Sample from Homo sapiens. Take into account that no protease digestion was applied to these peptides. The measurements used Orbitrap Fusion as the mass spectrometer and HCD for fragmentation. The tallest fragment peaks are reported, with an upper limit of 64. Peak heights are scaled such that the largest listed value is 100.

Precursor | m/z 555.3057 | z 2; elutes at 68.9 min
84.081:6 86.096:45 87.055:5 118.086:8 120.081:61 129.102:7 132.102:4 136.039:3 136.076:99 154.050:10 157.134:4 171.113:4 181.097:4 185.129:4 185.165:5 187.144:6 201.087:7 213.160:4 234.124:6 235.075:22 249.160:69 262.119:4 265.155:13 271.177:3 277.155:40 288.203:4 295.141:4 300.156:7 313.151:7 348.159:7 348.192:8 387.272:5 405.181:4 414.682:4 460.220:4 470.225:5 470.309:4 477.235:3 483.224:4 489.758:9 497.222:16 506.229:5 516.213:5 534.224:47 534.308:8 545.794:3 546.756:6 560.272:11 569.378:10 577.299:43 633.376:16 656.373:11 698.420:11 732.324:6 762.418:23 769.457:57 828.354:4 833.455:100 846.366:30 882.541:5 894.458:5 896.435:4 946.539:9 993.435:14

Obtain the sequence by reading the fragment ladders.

With a charge of 2+, the precursor at m/z 555.3057 amounts to 1108.597 Da as a neutral molecule.

y ladder, starting at 19.018 for water plus a proton, read from the C-terminus:
y1 132.102: +113.084 = L/I
y2 288.203: +156.101 = R
y3 387.272: +99.069 = V
y4 534.308: +147.036 = M(+15.99)
y5 633.376: +99.068 = V
y6 762.418: +129.042 = E
y7 833.455: +71.037 = A
y8 946.539: +113.084 = L/I
Gap from the last y ion to MH+: 163.07 = Y

From the N-terminus, the b series, with one proton (1.007) as its origin:
b2 277.155: +276.148 = a gap (could be L/I + Y, in either order)
b3 348.192: +71.037 = A
b4 477.235: +129.043 = E

The spectrum matches YLAEVM(+15.99)VRL, whose calculated mass is 1108.595 Da. The ladders do not distinguish L from I.

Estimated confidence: 0.99
Peak labels: 86.096 [Imm-L/I], 132.102 [y1], 136.076 [Imm-Y], 157.134 [LA-CO internal], 185.129 [LA internal], 201.087 [AE internal], 249.160 [a2], 271.177 [y2-NH3], 277.155 [b2], 288.203 [y2], 300.156 [AEV internal], 348.192 [b3], 387.272 [y3], 470.309 [y4-CH4SO], 477.235 [b4], 489.758 [b8^2], 534.308 [y4], 569.378 [y5-CH4SO], 633.376 [y5], 698.420 [y6-CH4SO], 762.418 [y6], 769.457 [y7-CH4SO], 833.455 [y7], 882.541 [y8-CH4SO], 946.539 [y8]
Looks chimeric with: SM(+15.99)IGEPTNFV/2 at m/z 555.76, with 118.086 [y1], 235.075 [b2], 265.155 [y2], 348.159 [b3], 405.181 [b4], 534.224 [b5], 577.299 [y5], 732.324 [b7], 846.366 [b8], 993.435 [b9]